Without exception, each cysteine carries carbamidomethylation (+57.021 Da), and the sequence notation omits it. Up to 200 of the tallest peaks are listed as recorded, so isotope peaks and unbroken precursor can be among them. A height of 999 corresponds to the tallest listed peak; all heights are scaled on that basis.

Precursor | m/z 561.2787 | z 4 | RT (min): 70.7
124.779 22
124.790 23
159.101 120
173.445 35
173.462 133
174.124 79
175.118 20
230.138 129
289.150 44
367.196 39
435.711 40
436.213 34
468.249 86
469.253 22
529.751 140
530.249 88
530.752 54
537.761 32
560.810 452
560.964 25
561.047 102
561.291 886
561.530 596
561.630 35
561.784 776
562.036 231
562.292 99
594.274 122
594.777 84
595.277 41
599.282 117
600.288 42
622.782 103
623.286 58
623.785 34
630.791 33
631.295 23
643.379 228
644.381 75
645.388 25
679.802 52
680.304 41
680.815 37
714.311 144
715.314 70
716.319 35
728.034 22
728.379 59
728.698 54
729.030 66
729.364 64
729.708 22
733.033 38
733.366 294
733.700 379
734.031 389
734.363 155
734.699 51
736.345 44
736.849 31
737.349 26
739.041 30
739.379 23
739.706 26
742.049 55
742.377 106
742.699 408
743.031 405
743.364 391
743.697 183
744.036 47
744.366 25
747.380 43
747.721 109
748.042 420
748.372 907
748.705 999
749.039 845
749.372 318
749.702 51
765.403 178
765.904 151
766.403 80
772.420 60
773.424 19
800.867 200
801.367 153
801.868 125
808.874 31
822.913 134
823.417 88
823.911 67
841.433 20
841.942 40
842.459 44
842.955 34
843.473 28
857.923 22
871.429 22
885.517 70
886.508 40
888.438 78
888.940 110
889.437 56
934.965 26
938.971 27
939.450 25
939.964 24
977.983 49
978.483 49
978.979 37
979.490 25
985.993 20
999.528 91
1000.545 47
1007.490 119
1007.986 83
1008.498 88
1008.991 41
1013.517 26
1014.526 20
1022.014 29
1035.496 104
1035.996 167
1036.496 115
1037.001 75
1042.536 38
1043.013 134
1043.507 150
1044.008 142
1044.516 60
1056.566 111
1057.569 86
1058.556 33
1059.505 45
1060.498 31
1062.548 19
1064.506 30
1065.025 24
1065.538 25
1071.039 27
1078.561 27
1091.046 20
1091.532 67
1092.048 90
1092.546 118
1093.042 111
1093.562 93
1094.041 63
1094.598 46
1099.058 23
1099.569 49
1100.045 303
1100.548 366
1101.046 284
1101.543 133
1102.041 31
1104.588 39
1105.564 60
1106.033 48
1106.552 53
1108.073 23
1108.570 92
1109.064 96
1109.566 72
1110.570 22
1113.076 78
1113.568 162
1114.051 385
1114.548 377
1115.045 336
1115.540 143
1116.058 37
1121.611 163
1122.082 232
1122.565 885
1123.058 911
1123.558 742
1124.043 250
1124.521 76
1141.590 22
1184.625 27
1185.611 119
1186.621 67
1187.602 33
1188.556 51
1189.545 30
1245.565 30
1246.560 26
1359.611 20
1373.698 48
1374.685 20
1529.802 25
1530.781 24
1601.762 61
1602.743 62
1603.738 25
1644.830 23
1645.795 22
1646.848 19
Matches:
1. VGDQIIEINGESTRDMTHAR (secure)
Molecular formula: C91H152N30O34S
Calculated mass: 2241.0808 Da
Precursor mass error: +2.2 ppm
Share of listed intensity explained: 23%
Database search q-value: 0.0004
Order not shown by the fragments: V1-G2, Q4-I6, S12-T13
Peak annotations:
* 643.38 = c6+
* 800.87 = z14++
* 765.40 = c14++
* 1036.00 = z18++ M+1
* 801.37 = z14++ M+1
* 765.90 = c14++ M+1
* 1043.51 = c19++ M+1
* 714.31 = z6+
* 1044.01 = c19++ M+2
* 529.75 = z9++
* 822.91 = c15++
* 1043.01 = c19++
* 230.14 = z2+
* 801.87 = z14++ M+2
* 594.27 = z10++
* 159.10 = z1+
* 1007.49 = c18++
* 1185.61 = c11+
* 599.28 = z5+
* 1036.50 = z18++ M+2
* 1056.57 = c10+
* 888.94 = c16++ M+1
* 1035.50 = z18++
* 622.78 = z11++
* 530.25 = z9++ M+1
* 823.42 = c15++ M+1
* 468.25 = z4+
* 1057.57 = c10+ M+1
* 594.78 = z10++ M+1
* 1007.99 = c18++ M+1
* 766.40 = c14++ M+2
* 174.12 = c2+
* 888.44 = c16++
* 644.38 = c6+ M+1
* 1037.00 = z18++ M+3
* 885.52 = c8+
* 715.31 = z6+ M+1
* 823.91 = c15++ M+2
* 1186.62 = c11+ M+1
* 772.42 = c7+
* 1044.52 = c19++ M+3
* 623.29 = z11++ M+1
* 889.44 = c16++ M+2
* 530.75 = z9++ M+2
* 679.80 = z12++
* 977.98 = z17++
* 978.48 = z17++ M+1
* 1373.70 = c13+
* 1059.51 = z9+H+
* 289.15 = c3+
* 600.29 = z5+ M+1
* 595.28 = z10++ M+2
* 680.30 = z12++ M+1
* 435.71 = z7++
* 367.20 = z3+
* 978.98 = z17++ M+2
* 716.32 = z6+ M+2
* 436.21 = z7++ M+1
* 623.79 = z11++ M+2
* 1245.57 = z11+H+
* 938.97 = c17++
* 1246.56 = z11+H+ M+1
* 1529.80 = c14+
* 645.39 = c6+ M+2
* 1644.83 = c15+
* 469.25 = z4+H+
* 1359.61 = z12+H+
* 175.12 = y1+
* 773.42 = c7+ M+1

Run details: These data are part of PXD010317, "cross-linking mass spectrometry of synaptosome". The sample was taken from Mus musculus. Conditions of this sample: run type: fraction series; strain: C57BL/6; material: cerebellum; extract: synaptosome fraction; treatment: DSSO cross-linking; fraction: SCX fraction 17. Cleavage enzyme: trypsin. Mass spectrometer: LTQ Orbitrap Elite. Fragmentation method: ETD.